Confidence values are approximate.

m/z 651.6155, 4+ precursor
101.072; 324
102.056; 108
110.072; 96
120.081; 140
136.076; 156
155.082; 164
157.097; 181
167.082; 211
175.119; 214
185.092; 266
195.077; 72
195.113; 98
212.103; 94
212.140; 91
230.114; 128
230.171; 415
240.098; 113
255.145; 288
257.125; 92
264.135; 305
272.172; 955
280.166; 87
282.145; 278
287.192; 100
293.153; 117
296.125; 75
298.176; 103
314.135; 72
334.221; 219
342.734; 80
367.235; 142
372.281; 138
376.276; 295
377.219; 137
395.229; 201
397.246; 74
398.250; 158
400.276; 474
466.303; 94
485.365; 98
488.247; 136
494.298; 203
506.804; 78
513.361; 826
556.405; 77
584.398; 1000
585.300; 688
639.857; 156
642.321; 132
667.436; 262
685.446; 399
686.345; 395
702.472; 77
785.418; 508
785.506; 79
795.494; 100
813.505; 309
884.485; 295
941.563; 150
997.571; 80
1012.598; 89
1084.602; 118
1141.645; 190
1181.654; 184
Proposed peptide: [TMT6plex]-GLLATQQAEPSPPSIVVTPSEPR
Estimated confidence: secure
Modified residues: a TMT 6/10/11-plex tag on the N-terminus
Molecular formula: C112[13C]4H192N29[15N]O37
Explained intensity: 84%
Bond coverage: 20 of 22
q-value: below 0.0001
From protein: Striated muscle-specific serine/threonine-protein kinase (Speg, Q62407)
Residues: 2854-2876
Organism: Mus musculus
Measured neutral mass: 2602.433 Da
Stretches of unproven order: P10-S11, S20-E21
Explained peaks: 101.072 (Imm-Q); 102.056 (Imm-E); 157.097 (PS-CO internal); 167.082 (PS-H2O internal); 175.119 (y(1)+); 185.092 (PS internal); 195.113 (PP internal); 212.103 (TQ-H2O internal); 230.114 (TQ internal); 230.171 (intact tag); 255.145 (y(2)-NH3+); 257.125 (QQ internal); 264.135 (PSP-H2O internal); 272.172 (y(2)+); 280.166 (PSI-H2O internal); 282.145 (PSP internal); 287.192 (b(1)+); 293.153 (y(5)++); 296.125 (EPS-H2O internal); 298.176 (PSI internal); 314.135 (EPS internal); 372.281 (a(2)+); 395.229 (PPSI internal); 397.246 (PSIV internal); 400.276 (b(2)+); 485.365 (a(3)+); 488.247 (y(4)+); 494.298 (PPSIV internal); 513.361 (b(3)+); 556.405 (a(4)+); 584.398 (b(4)+); 585.300 (y(5)+); 639.857 (y(12)++); 667.436 (b(5)-H2O+); 685.446 (b(5)+); 686.345 (y(6)+); 785.418 (y(7)+); 785.506 (a(6)+); 795.494 (b(6)-H2O+); 813.505 (b(6)+); 884.485 (y(8)+); 941.563 (b(7)+); 997.571 (y(9)+); 1012.598 (b(8)+); 1084.602 (y(10)+); 1141.645 (b(9)+); 1181.654 (y(11)+)

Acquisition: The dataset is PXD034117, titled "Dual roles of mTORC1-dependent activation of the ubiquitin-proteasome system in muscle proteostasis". organism=Mus musculus. Experimental condition: material: skeletal muscle. Digestion enzyme: trypsin. Recorded on Q Exactive HF.